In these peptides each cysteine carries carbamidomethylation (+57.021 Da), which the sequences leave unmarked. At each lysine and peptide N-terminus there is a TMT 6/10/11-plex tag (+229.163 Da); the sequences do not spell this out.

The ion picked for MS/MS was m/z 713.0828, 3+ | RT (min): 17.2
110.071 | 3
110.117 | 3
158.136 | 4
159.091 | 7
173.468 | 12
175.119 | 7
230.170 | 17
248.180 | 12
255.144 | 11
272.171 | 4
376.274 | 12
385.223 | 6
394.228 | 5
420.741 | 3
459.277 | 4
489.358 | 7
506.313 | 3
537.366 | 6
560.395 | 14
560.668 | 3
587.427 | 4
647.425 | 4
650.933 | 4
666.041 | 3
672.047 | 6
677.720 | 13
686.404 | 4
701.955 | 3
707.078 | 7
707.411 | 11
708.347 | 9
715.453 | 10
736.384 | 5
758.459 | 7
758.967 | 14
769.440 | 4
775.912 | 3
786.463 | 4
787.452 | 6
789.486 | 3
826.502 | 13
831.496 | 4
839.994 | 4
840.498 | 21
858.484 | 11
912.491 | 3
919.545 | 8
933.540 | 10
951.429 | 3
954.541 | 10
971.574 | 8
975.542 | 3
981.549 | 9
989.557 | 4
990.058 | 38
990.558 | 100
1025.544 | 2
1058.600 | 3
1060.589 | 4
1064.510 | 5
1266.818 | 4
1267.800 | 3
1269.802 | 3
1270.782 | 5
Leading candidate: KKELNESYWPR
P(correct): 0.99
Close rivals: none
Error: -1.6 ppm
Protein match: Putative Co-chaperone protein (CTHT_0005590, G0RY65)
Protein positions: 92-102
Organism: Chaetomium thermophilum
Stretches of unproven order: K2-E3
Peak assignments:
b8++	840.50
tag ion	230.17
b7++	758.97
y2-NH3+	255.14
prec-NH3+++	707.41
b6++	715.45
b9++	933.54
y5+	708.35
prec-H2O+++	707.08
immonium W	159.09
y1+	175.12
b3++	537.37
y8+	1064.51
y2+	272.17
b5++	650.93
b1+	587.43
b8-H2O++	831.50
y10++	775.91
y7+	951.43

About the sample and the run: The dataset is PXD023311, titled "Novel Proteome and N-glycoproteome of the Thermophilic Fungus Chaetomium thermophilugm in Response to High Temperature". The sample derives from Thermochaetoides thermophila. Sample details: strain: CGMCC 3.17990; material: mycelium; medium: CCM medium; time: 3 days growth; temperature: 30, 50 and 55 °C mixed in one TMT set; fraction: 18. Protein cleavage by trypsin. MS/MS on Q Exactive Plus, fragmentation by HCD.